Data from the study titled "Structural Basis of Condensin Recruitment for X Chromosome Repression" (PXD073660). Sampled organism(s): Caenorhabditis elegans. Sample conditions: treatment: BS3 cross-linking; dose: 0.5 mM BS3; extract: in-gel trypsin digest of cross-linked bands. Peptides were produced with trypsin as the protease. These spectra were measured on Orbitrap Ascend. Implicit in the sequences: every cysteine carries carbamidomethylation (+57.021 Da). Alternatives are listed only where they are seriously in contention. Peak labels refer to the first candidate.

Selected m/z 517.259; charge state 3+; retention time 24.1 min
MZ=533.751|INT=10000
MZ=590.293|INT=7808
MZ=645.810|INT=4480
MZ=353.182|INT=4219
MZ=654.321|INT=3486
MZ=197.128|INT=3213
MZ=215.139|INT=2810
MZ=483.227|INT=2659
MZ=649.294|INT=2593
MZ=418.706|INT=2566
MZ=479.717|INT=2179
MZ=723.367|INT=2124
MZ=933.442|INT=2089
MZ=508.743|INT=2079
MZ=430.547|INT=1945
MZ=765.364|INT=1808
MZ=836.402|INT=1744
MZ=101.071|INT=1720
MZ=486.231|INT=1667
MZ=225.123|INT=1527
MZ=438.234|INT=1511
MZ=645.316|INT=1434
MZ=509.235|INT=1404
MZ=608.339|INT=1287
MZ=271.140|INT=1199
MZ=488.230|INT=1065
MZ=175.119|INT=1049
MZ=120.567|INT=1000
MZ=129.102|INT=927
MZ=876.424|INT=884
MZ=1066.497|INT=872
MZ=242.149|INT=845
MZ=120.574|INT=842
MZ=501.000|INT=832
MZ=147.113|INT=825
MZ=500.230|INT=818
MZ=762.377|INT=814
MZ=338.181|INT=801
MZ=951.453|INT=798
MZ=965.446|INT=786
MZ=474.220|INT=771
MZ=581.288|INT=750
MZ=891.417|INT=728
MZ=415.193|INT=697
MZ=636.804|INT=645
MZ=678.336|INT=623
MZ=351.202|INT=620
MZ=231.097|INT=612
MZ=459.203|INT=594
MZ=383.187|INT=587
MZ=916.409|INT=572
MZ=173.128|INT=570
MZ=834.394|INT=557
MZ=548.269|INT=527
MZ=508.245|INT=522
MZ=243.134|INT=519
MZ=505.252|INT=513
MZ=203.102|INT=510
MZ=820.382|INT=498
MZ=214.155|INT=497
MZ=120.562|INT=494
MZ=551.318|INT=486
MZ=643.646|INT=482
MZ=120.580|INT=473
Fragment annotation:
m/z 175.119: y1+
m/z 678.336: y5+
m/z 765.364: y6+
m/z 383.187: y6++
m/z 836.402: y7+
m/z 418.706: y7++
m/z 965.446: y8+
m/z 483.227: y8++
m/z 1066.497: y9+
m/z 533.751: y9++
m/z 590.293: y10++
m/z 654.321: y11++
m/z 243.134: b2+
m/z 474.220: y8-H2O++
m/z 581.288: y10-H2O++
m/z 645.316: y11-H2O++
m/z 645.810: y11-NH3++
m/z 225.123: b2-H2O+
m/z 353.182: b3-H2O+
m/z 215.139: a2+
m/z 203.102: int(TE-CO)
m/z 214.155: int(LQ-CO)
m/z 231.097: int(TE)
m/z 242.149: int(LQ)
m/z 101.071: immonium Q
Top hit: ELQLTEASSQKCR (0.99)
Elemental formula: C62H108N20O24S; Calculated mass: 1548.7566 Da; Intensity explained: 57%; Source protein: Mitotic chromosome and X-chromosome-associated protein mix-1 (mix-1, Q09591); Observed mass: 1548.755 Da; Stretches of unproven order: E1-L2, S9-C12